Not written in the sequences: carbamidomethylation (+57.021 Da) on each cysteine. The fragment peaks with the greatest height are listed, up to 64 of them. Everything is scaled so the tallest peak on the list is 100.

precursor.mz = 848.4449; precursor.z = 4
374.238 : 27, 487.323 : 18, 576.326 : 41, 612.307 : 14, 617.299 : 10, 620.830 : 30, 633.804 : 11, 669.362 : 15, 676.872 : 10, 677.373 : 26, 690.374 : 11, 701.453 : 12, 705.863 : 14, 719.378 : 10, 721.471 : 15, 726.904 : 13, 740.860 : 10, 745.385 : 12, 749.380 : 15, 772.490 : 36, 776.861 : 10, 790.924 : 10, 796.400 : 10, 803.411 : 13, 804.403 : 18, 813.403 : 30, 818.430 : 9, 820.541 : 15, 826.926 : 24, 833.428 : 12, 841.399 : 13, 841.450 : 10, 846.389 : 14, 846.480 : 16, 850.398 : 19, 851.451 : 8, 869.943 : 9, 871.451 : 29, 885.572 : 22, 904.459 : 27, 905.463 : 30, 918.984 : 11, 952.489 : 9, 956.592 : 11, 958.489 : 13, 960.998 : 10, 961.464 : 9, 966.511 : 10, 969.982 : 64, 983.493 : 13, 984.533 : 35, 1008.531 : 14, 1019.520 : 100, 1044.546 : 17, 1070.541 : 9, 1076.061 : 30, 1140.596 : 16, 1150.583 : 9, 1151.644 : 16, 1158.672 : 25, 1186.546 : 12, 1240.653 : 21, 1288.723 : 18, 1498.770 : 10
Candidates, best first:
- KVAELTDNIQQIVEALQNSPHVEVQGDFIR (0.90)
PTMs: none
Matched intensity: 42%
Backbone bonds with an ion: 9 of 29
Observed mass: 3389.750 Da
Residues whose order the peaks leave open: K1-N8, N18-R30
Peak labels: 620.83 -> b11++, 677.37 -> b12++, 726.90 -> b13++, 740.86 -> y13-NH3++, 749.38 -> y13++, 804.40 -> y14-H2O++, 813.40 -> y14++, 818.43 -> b15-NH3++, 869.94 -> y15++, 871.45 -> b8, 905.46 -> y16++, 961.46 -> y17-NH3++, 969.98 -> y17++, 984.53 -> b9, 1019.52 -> y18++, 1044.55 -> y9-H2O, 1076.06 -> y19++, 1240.65 -> b11

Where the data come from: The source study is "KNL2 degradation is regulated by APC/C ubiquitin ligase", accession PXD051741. The sample was obtained from Arabidopsis thaliana. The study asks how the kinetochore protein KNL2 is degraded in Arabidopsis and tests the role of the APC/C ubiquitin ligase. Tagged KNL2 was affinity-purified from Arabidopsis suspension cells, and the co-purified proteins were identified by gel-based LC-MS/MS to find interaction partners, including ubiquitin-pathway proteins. The sample: extract: IgG bead affinity purification, in-gel tryptic digest. Digestion protease: trypsin. The instrument used was maXis.